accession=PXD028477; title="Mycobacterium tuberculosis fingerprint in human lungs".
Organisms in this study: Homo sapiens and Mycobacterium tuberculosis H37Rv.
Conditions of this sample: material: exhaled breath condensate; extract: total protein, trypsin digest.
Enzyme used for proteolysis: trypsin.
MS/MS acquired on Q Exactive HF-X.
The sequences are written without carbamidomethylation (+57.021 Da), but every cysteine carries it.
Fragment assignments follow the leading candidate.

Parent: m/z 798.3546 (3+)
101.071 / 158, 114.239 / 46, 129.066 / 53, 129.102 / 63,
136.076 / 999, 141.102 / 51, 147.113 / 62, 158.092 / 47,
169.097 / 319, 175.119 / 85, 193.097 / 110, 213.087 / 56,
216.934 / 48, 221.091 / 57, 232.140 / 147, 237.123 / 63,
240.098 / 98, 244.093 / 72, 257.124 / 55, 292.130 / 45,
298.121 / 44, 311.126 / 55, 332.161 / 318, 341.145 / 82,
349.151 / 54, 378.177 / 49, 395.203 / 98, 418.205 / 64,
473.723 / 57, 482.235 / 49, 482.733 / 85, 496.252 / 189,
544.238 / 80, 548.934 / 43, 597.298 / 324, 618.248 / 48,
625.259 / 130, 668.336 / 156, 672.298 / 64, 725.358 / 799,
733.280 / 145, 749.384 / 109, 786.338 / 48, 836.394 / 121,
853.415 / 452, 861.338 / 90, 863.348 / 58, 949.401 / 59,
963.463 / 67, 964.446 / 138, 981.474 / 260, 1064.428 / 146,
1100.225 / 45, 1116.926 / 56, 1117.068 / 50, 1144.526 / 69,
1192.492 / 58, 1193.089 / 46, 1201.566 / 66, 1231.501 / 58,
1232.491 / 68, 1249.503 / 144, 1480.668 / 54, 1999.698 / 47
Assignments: 101.07 (Q immonium), 129.07 (int(GA)), 136.08 (Y immonium), 141.10 (a2), 158.09 (y1-NH3), 169.10 (b2), 175.12 (y1), 193.10 (int(GY-CO)), 213.09 (int(PD)), 221.09 (int(GY)), 232.14 (y2), 244.09 (int(DQ)), 257.12 (int(QQ)), 292.13 (int(YQ)), 332.16 (b3), 341.15 (int(PDQ)), 349.15 (int(QGY)), 378.18 (y3-NH3), 395.20 (y3), 418.21 (y8-H2O++), 482.24 (y9-H2O++), 482.73 (y9-NH3++), 496.25 (y4), 544.24 (b5), 597.30 (y5), 618.25 (int(PDQGGY)), 668.34 (y6), 672.30 (b6), 725.36 (y7), 786.34 (b8), 836.39 (y8-NH3), 853.42 (y8), 949.40 (b9), 963.46 (y9-H2O), 964.45 (y9-NH3), 981.47 (y9), 1064.43 (b10), 1144.53 (y10), 1192.49 (b11), 1201.57 (y11), 1231.50 (b12-H2O), 1232.49 (b12-NH3), 1249.50 (b12)
First choice: PAYPDQGGYDQGYQQGATTYGR
Probability correct: 0.99
Alternatives: none close
Chemical formula: C104H145N29O37
Calculated mass: 2392.0356 Da
Explained intensity: 82%
Backbone bonds with an ion: 18 of 21
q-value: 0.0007
Protein: FHA domain-containing protein FhaA (fhaA, P71590)
Protein positions: 346-367
Neutral mass: 2392.042 Da